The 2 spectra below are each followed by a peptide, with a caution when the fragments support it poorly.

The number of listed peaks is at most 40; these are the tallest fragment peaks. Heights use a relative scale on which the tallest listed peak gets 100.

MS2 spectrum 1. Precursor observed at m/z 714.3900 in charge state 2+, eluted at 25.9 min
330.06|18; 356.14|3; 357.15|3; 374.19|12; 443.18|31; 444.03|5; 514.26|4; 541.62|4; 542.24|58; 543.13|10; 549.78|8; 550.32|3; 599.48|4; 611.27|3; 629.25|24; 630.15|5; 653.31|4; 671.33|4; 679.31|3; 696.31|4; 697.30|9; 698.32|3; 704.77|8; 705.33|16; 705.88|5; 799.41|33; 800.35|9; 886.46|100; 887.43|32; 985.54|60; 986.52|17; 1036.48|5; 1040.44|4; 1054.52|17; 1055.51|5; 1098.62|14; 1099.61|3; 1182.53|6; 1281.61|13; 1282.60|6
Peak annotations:
- y8+, 886.46
- b9+, 985.54
- b5+, 542.24
- b7-H2O+, 799.41
- y8+ isotope, 887.43
- y4+, 443.18
- y10+, 1054.52
- b9+ isotope, 986.52
- prec-H2O++, 705.33
- b12+, 1281.61
- b3+, 374.19
- b5+ isotope, 543.13
- b12+ isotope, 1282.60
- y10+ isotope, 1055.51
- y4+ isotope, 444.03
- a5+, 514.26
- b6-NH3+, 653.31
- y6+, 611.27
- b3-H2O+, 356.14
Candidate sequences:
  M(+15.99)PEPAKFAPAPKK (90%)
Molecular formula: C66H106N16O17S
Error: +0.8 ppm

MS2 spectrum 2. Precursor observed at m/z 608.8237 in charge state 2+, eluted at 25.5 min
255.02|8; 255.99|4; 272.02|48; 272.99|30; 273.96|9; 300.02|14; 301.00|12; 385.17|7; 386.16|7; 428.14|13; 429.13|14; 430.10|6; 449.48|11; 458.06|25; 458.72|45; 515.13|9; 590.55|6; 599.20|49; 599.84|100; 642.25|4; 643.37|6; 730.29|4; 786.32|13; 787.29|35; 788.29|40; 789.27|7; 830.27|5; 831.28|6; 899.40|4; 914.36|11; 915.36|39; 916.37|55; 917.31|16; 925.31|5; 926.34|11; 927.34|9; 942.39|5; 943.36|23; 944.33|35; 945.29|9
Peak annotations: none made
Candidate sequences: not identified

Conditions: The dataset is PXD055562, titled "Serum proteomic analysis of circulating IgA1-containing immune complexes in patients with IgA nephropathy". Sample: Homo sapiens. Digestion: trypsin. MS used: LTQ Orbitrap Velos. Expect fragment mass errors of up to 0.5 m/z.